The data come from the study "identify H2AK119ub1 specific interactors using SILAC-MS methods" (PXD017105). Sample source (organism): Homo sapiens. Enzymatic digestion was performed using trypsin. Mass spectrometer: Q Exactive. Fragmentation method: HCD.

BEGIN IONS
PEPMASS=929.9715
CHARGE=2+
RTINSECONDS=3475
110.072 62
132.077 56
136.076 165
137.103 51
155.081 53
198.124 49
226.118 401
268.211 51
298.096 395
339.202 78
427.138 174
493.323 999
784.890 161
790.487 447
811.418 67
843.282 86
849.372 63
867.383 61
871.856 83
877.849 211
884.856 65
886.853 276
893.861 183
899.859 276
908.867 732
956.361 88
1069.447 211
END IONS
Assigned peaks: H immonium (110.072), PQ-CO internal (198.124), PQ internal (226.118), y(2) (268.211), b(2) (298.096), IPQ internal (339.202), b(3) (427.138), y(4) (493.323), y(7) (790.487), b(6) (843.282), b(7) (956.361), b(8) (1069.447)
Leading candidate: C[Carbamidomethyl]HEC[Carbamidomethyl]QQLLPSIPQLK[Label:13C(6)15N(2)]
Probability correct: 99%
Not ruled out: n/a
Mods: carbamidomethylation on C1, carbamidomethylation on C4 and a heavy SILAC label on K15
Chemical formula: C73[13C]6H131N21[15N]2O24S2
Calculated monoisotopic mass: 1857.9321 Da
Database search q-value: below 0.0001
Protein match: Aprataxin (APTX, Q7Z2E3)
Observed mass: 1857.928 Da